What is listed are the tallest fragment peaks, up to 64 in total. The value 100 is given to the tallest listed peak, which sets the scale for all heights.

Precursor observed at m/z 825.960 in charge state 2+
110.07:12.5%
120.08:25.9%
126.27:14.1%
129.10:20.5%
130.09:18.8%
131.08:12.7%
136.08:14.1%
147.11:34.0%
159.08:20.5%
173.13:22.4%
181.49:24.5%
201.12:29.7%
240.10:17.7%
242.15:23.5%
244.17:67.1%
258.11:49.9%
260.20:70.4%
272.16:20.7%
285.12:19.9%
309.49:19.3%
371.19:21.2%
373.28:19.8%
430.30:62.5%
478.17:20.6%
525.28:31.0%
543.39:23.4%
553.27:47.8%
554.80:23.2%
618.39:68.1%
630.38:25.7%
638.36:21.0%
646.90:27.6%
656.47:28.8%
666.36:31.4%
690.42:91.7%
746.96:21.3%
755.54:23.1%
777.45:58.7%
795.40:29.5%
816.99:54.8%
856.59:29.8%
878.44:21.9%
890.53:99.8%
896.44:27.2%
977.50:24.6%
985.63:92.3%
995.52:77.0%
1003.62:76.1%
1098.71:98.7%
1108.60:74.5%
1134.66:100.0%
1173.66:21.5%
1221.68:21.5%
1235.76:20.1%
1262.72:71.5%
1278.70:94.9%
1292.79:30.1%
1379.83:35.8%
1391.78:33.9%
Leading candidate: TSSLQMLLFTATLPK - 0.99
Modifications: none; Chemical formula: C75H127N17O22S; Monoisotopic mass: 1649.9062 Da; Bonds covered: 8 of 14; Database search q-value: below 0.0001; From protein: DEAD/DEAH box helicase domain-containing protein (TGME49_309570, A0A125YHN4); Species: Toxoplasma gondii; Observed mass: 1649.905 Da; Order not shown by the fragments: T1-L4, T10-L13
Annotation: 120.08 is imm(F) | 129.10 is y1-H2O | 130.09 is y1-NH3 | 147.11 is y1 | 244.17 is y2 | 258.11 is b3-H2O | 371.19 is b4-H2O | 630.38 is y6 | 777.45 is y7 | 890.53 is y8 | 1003.62 is y9 | 1134.66 is y10 | 1262.72 is y11

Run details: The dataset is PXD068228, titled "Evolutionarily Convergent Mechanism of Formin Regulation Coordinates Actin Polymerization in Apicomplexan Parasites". The biological material was derived from Toxoplasma gondii ME49. Conditions of this sample: strain: ME49; extract: in-gel tryptic digest. The digest was prepared with trypsin. Instrument for these spectra: Orbitrap Eclipse.